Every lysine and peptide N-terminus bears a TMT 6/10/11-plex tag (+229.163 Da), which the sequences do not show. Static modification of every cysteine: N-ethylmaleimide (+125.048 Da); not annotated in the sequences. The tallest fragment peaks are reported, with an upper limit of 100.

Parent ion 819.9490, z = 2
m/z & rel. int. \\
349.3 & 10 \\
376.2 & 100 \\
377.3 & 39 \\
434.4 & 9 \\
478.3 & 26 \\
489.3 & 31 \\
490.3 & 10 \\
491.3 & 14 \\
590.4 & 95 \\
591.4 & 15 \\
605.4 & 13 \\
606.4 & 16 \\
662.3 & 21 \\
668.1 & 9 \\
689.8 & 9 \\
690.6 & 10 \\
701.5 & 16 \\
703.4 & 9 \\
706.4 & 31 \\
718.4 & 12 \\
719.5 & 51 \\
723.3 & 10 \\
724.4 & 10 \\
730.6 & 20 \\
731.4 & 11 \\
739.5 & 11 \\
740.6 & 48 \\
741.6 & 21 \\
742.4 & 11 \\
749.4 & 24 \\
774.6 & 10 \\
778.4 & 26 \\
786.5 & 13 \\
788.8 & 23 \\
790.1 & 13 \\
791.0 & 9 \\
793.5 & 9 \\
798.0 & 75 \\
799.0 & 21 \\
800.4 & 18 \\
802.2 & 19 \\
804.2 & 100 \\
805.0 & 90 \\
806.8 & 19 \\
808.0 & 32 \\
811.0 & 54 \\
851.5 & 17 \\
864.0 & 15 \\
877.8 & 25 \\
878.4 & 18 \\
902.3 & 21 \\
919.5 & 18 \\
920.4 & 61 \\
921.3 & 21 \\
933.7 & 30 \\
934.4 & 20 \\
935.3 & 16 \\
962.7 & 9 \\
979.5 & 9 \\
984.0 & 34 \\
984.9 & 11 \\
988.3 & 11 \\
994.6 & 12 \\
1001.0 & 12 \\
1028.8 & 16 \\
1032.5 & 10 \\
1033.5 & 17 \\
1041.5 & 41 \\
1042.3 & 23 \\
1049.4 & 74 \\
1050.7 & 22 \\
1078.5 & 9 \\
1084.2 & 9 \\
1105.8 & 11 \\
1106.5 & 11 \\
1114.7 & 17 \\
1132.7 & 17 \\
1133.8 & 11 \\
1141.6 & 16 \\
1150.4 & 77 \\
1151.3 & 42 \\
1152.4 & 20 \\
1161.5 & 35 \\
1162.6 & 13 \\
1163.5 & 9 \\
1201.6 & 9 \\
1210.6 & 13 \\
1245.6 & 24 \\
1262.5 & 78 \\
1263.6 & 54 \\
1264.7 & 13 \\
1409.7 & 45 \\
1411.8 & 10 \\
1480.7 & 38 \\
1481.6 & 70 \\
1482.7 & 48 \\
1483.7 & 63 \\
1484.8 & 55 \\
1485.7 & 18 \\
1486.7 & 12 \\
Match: FTCDVETLK (prob. 0.99)
Elemental formula: C68[13C]8H121N13[15N]2O22S
Calculated monoisotopic mass: 1637.8740 Da
Error: +5.7 ppm
Share of listed intensity explained: 35%
Cleavages seen: 7 of 8
Precursor neutral mass: 1637.883 Da
Peaks accounted for: [(349.3, "a1"), (376.2, "y1"), (478.3, "b2"), (489.3, "y2"), (490.3, "y2 13C"), (590.4, "y3"), (591.4, "y3 13C"), (706.4, "b3"), (719.5, "y4"), (800.4, "y5-H2O"), (811.0, "prec-H2O++"), (902.3, "b5-H2O"), (920.4, "b5"), (921.3, "b5 13C"), (933.7, "y6"), (1049.4, "b6"), (1150.4, "b7"), (1151.3, "b7 13C"), (1161.5, "y7"), (1162.6, "y7 13C"), (1245.6, "b8-H2O or y8-NH3"), (1262.5, "y8")]

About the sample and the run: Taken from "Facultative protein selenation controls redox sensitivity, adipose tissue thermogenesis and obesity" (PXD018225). The sample comes from Mus musculus. The sample was digested using trypsin. How were the spectra acquired? On LTQ Orbitrap Velos, using CID. MS2 resolution: low (0.5 m/z tolerance).